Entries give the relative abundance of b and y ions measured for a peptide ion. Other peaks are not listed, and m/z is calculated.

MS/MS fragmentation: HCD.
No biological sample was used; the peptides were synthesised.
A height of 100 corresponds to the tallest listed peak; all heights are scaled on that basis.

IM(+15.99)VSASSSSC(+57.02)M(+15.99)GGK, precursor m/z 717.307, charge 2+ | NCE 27
261.127:92.4 b(2)
261.156:14.0 y(3)
360.195:37.1 b(3)
447.227:13.1 b(4)
518.264:11.5 b(5)
660.765:12.5 y(13) 2+
742.286:19.5 y(7)
829.318:11.8 y(8)
916.350:46.1 y(9)
987.387:34.7 y(10)
1074.419:80.2 y(11)
1173.487:100.0 y(12)

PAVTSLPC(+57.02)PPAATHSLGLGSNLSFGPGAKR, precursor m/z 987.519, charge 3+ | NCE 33
169.097:100.0 b(2)
175.119:40.1 y(1)
268.166:66.4 b(3)
303.214:4.2 y(2)
369.213:33.3 b(4)
456.245:28.3 b(5)
528.325:10.8 y(5)
567.307:4.9 y(11) 2+
569.329:18.3 b(6)
585.347:19.3 y(6)
732.415:10.8 y(7)
819.447:11.4 y(8)
849.458:5.2 y(17) 2+
914.475:4.0 b(19) 2+
1019.545:10.9 y(21) 2+
1046.574:8.6 y(10)
1068.071:92.7 y(22) 2+
1071.554:4.4 b(22) 2+
1148.087:7.3 y(23) 2+
1188.604:17.1 b(24) 2+
1190.628:16.0 y(12)
1196.613:49.0 y(24) 2+
1253.155:6.0 y(25) 2+
1296.671:7.1 y(26) 2+
1347.195:6.6 y(27) 2+
1360.733:16.4 y(14)
1473.817:6.3 y(15)
1560.849:12.2 y(16)
1697.908:4.7 y(17)

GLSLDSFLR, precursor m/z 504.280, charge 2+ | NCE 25
171.113:39.6 b(2)
175.119:4.3 y(1)
258.145:24.6 b(3)
288.203:3.4 y(2)
371.229:2.3 b(4)
375.711:2.1 y(6) 2+
419.227:12.6 y(7) 2+
435.271:6.5 y(3)
475.769:2.2 y(8) 2+
486.256:3.0 b(5)
522.303:25.7 y(4)
573.288:0.3 b(6)
637.330:95.9 y(5)
720.356:0.4 b(7)
750.414:31.4 y(6)
833.440:0.3 b(8)
837.446:100.0 y(7)
950.531:0.6 y(8)